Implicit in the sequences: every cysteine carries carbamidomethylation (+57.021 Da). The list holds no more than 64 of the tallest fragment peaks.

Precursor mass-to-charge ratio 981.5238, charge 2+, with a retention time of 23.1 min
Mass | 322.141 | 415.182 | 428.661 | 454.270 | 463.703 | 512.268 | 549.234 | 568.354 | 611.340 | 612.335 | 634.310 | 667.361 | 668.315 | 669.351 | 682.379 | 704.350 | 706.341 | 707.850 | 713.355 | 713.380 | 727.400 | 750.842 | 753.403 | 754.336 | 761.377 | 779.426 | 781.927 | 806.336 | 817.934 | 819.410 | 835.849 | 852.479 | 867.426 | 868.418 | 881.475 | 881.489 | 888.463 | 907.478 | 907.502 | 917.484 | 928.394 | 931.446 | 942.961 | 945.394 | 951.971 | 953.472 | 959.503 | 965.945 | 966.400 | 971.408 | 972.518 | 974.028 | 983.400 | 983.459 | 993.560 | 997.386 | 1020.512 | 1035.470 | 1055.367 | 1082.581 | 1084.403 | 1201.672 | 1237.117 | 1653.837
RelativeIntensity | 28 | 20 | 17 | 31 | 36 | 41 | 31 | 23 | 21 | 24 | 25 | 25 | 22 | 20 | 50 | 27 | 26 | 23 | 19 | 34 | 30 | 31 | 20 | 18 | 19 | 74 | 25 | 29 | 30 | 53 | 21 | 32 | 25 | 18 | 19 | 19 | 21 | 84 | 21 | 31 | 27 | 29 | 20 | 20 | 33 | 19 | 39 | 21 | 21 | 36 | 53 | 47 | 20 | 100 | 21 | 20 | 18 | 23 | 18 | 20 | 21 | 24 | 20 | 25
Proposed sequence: KPEVIDASELTPAVTTYK [secure]
Modified residues: none
Calculated monoisotopic mass: 1961.0357 Da
Mass error: -1.4 ppm
Intensity explained: 22%
Bond coverage: 9 of 17
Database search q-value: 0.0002
From protein: Immunoglobulin G-binding protein G (spg, P06654)
Location: 283-300
Cleavage: one end was not made by the enzyme
Peak labels: {"b4": 454.270, "y4": 512.268, "y5": 611.340, "b13-H2O^2": 667.361, "b6": 682.379, "b7": 753.403, "y7": 779.426, "b16-H2O^2": 817.934, "y17^2": 917.484, "precursor-H2O^2": 972.518, "y9": 993.560, "b10": 1082.581}

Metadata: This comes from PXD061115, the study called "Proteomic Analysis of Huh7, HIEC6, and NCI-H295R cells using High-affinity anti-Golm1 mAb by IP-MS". The biological material was derived from Homo sapiens. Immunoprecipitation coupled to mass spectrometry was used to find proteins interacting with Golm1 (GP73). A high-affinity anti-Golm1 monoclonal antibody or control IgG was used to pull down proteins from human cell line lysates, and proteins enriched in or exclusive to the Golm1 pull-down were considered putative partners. Enzymatic digestion was performed using trypsin. Source instrument: Bruker Daltonics timsTOF series.